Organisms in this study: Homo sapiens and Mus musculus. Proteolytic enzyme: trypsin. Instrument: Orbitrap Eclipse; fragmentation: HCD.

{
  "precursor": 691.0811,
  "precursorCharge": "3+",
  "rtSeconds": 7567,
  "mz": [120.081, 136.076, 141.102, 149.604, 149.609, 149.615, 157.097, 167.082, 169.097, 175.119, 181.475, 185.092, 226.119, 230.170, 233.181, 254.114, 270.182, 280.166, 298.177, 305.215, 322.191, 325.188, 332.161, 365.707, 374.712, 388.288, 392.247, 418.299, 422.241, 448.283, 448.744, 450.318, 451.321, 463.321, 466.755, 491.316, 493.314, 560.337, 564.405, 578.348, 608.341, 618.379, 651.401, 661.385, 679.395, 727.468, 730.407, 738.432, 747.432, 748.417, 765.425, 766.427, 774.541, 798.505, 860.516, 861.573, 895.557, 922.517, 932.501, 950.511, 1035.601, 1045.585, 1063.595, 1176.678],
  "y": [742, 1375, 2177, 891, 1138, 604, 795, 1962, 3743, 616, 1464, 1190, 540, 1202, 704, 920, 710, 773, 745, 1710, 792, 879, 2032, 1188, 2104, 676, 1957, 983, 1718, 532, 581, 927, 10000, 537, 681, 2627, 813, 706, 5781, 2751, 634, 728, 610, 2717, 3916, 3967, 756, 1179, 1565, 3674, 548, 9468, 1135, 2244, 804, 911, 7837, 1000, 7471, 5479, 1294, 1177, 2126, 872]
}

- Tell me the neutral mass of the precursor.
  2070.221 Da, calculated as (m/z − 1.00728) × 3.

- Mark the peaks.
  m/z 451.321: y1
m/z 564.405: y2
m/z 727.468: y3
m/z 798.505: y4
m/z 895.557: y5
m/z 448.283: y5²⁺
m/z 392.247: b1
m/z 491.316: b2
m/z 578.348: b3
m/z 679.395: b4
m/z 766.427: b5
m/z 950.511: b7
m/z 1063.595: b8
m/z 1176.678: b9
m/z 560.337: b3-H2O
m/z 661.385: b4-H2O
m/z 748.417: b5-H2O
m/z 932.501: b7-H2O
m/z 1045.585: b8-H2O
m/z 463.321: a2
m/z 651.401: a4
m/z 738.432: a5
m/z 922.517: a7
m/z 1035.601: a8
m/z 141.102: int. PA-CO
m/z 157.097: int. SP-CO
m/z 167.082: int. SP-H2O
m/z 169.097: int. PA
m/z 185.092: int. SP
m/z 280.166: int. PSI-H2O
m/z 298.177: int. PSI
m/z 332.161: int. PAY
m/z 136.076: Y immonium
m/z 305.215: intact tag

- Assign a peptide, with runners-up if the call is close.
  1. (+304.21)-SVSTSPSILPAYLK(+304.21), very strong, 99%

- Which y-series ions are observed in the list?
  y1, y2, y3, y4 and y5.

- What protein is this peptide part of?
  G protein-regulated inducer of neurite outgrowth 3 (Gprin3, Q8BWS5, Mus musculus), residues 323 to 336.